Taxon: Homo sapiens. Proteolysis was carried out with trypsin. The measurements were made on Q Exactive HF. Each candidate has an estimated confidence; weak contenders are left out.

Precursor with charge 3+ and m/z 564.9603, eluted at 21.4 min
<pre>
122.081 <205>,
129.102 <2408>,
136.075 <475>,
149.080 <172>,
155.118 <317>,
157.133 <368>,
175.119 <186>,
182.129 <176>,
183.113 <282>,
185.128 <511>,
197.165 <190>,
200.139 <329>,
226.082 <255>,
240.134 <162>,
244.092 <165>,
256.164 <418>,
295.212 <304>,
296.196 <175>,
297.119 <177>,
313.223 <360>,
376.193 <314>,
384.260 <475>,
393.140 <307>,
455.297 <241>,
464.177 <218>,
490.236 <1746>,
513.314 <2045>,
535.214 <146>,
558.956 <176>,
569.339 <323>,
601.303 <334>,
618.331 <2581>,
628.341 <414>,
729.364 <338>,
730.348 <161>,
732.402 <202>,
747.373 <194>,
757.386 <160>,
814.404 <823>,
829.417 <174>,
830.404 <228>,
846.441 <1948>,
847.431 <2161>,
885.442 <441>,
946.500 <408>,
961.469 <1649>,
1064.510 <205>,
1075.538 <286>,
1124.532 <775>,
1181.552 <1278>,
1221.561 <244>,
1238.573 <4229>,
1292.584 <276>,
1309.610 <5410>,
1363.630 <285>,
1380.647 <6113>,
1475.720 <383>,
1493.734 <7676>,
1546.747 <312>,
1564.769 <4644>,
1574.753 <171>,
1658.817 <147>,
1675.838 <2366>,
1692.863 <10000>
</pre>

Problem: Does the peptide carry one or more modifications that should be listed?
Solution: Negative.

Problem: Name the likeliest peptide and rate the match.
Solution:
1) KALAAGGYDVEKNNSR	high, 99%

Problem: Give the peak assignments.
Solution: 136.075 [immonium Y], 157.133 [internal AL-CO], 175.119 [y1], 182.129 [b2-H2O], 183.113 [b2-NH3], 185.128 [internal AL], 200.139 [b2], 256.164 [internal ALA], 295.212 [b3-H2O], 296.196 [b3-NH3], 313.223 [b3], 376.193 [y3], 384.260 [b4], 393.140 [internal GGYD], 455.297 [b5], 490.236 [y4], 558.956 [precursor-H2O^3], 569.339 [b7], 601.303 [y5-NH3], 618.331 [y5], 729.364 [y6-H2O], 730.348 [y6-NH3], 732.402 [b8], 747.373 [y6], 829.417 [b9-H2O], 830.404 [b9-NH3], 846.441 [y7], 847.431 [b9], 946.500 [b10], 961.469 [y8], 1075.538 [b11], 1124.532 [y9], 1181.552 [y10], 1238.573 [y11], 1292.584 [y12-NH3], 1309.610 [y12], 1363.630 [y13-NH3], 1380.647 [y13], 1475.720 [y14-H2O], 1493.734 [y14], 1546.747 [y15-H2O], 1564.769 [y15], 1692.863 [precursor]

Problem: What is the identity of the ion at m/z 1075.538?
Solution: The peak at m/z 1075.538 is the ion b11, which here means the first 11 residues (KALAAGGYDVE), charge 1+.